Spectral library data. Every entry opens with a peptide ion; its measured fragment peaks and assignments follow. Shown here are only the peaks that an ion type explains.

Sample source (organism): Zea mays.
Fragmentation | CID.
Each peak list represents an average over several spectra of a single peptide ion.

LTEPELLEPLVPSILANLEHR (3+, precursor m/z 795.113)
326.164 24 b_3-H2O
554.302 18 y_4
570.269 15 b_5
575.313 98 y_10++
624.844 20 y_11++
665.343 14 b_6-H2O
668.339 27 y_5
680.711 60 y_18+++
683.352 34 b_6
729.914 67 y_13++
739.374 49 y_6
778.420 16 b_7-H2O
785.430 14 y_14-H2O++
850.976 23 y_15++
852.458 51 y_7
907.462 20 b_8-H2O
907.520 16 y_16++
925.476 41 b_8
1020.563 48 y_18++
1052.569 16 y_9
1135.612 17 b_10
1149.623 100 y_10
Chance of being right: 99%

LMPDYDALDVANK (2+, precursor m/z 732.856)
213.083 3 internal-PD
217.133 6 a_2
245.127 2 b_2
261.152 2 y_2
332.186 3 y_3
376.144 4 internal-PDY
431.255 5 y_4
491.169 8 internal-PDYD
546.280 7 y_5
562.206 6 internal-PDYDA
601.779 3 y_11-H2O++
602.279 4 y_11-H2O++ iso1
610.784 100 y_11++
659.363 8 y_6
675.287 5 internal-PDYDAL
676.302 10 y_12++
730.399 10 y_7
845.424 13 y_8
1008.485 14 y_9
1123.513 9 y_10
1203.541 1 y_11-NH3
1220.563 21 y_11
Chance of being right: 99%

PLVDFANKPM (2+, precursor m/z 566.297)
247.106 41 y_2
310.206 19 b_3
375.200 22 y_3
425.234 26 b_4
461.246 20 internal-FANK
560.279 25 y_5
572.299 27 b_5
643.331 47 b_6
707.346 36 y_6
805.347 21 y_7-NH3
822.370 100 y_7
885.469 58 b_8
921.440 79 y_8
1034.515 27 y_9
1035.519 32 y_9 iso1
Chance of being right: 99%

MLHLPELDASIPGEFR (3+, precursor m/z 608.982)
303.148 10 y_5++
382.184 6 b_3
475.234 8 b_8++
495.268 9 b_4
508.244 11 y_4
510.750 4 b_9++
605.294 100 y_5
718.377 11 y_6
721.363 8 b_6
805.413 12 y_7
834.448 7 b_7
876.442 5 y_8
949.474 7 b_8
1020.515 5 b_9
1021.509 6 b_9 iso1
1089.523 16 b_10-H2O
1107.539 10 b_10
1202.620 2 b_11-H2O
1220.620 3 b_11
Chance of being right: 99%

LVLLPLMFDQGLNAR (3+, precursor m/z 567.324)
326.237 97 b_3
394.138 20 internal-MFD
423.286 12 internal-VLLP
439.317 23 b_4
473.281 22 y_4
530.296 50 y_5
536.371 23 b_5
631.309 19 y_11++
631.817 25 y_11++ iso1
649.455 41 b_6
658.359 53 y_6
756.359 13 y_7-NH3
773.378 100 y_7
920.454 85 y_8
1051.483 36 y_9
Chance of being right: 99%

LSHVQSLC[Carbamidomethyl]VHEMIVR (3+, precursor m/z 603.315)
320.165 22 b_3-H2O
338.175 37 b_3
518.302 58 y_4
536.598 33 y_13+++
536.932 57 y_13+++ iso1
565.294 23 b_5
565.610 54 y_14+++
565.946 100 y_14+++ iso1
581.289 38 b_10++
647.347 95 y_5
652.333 28 b_6
677.328 27 y_11-H2O++
677.826 48 y_11-NH3++
686.336 67 y_11++
735.872 45 y_12++
784.402 75 y_6
Chance of being right: 99%